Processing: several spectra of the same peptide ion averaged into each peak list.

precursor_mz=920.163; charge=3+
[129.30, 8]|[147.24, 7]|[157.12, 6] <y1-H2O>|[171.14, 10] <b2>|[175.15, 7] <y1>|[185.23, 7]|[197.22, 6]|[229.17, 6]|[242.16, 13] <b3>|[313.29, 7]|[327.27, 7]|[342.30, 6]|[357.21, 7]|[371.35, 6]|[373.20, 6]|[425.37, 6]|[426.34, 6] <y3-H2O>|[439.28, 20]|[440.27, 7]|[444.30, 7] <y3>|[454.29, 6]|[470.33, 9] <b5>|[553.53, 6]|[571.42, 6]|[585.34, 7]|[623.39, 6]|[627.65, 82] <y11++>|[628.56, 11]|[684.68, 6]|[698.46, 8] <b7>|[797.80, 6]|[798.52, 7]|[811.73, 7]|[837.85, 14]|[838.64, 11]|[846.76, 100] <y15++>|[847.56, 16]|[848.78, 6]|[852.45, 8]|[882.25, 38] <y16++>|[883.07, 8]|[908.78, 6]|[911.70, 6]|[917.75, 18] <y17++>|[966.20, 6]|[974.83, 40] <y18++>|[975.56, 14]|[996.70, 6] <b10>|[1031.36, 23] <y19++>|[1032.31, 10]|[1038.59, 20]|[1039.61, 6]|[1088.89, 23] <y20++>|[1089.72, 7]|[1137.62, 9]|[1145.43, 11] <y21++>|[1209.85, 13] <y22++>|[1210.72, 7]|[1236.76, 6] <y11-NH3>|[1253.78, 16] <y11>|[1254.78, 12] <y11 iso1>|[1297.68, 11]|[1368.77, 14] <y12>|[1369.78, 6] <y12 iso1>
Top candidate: LGAVELDINAAPPEDPVTVIANDIRR [99%]
Modifications: none
Chemical formula: C120H200N34O40
Cleavages seen: 14 of 25

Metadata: Taxonomy: Zea mays. Fragmentation technique: HCD. Fragment masses are of low resolution, good to about 0.5 m/z.